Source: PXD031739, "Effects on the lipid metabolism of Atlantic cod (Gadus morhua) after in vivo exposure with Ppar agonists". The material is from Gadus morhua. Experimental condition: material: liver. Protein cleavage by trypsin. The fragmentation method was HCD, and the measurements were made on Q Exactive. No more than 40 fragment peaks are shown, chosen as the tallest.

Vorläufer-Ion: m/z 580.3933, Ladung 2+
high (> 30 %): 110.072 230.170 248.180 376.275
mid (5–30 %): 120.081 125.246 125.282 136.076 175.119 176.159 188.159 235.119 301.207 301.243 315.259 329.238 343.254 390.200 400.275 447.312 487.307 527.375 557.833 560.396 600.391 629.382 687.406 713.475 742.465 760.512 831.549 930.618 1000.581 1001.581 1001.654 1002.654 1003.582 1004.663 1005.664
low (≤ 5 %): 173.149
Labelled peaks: 376.28 (y1), 447.31 (y2), 560.40 (y3), 760.51 (y5), 831.55 (y6), 329.24 (b1), 400.28 (b2), 487.31 (b3), 600.39 (b4), 713.48 (b5), 301.24 (a1), 230.17 (whole tag)
Ranked matches:
- (tmt)-VASLLAK(tmt), 0.99
Modified residues: a TMT 6/10/11-plex tag on the N-terminus and a TMT 6/10/11-plex tag on K7; Chemical formula: C48[13C]8H100N10[15N]2O13; Calculated mass: 1158.7742 Da; Intensity explained: 36%; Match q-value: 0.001; Protein match: Retinoic acid induced 14 (rai14, A0A8C4ZNV3); Protein positions: 35-41; Protein's organism: Gadus morhua; Neutral mass: 1158.772 Da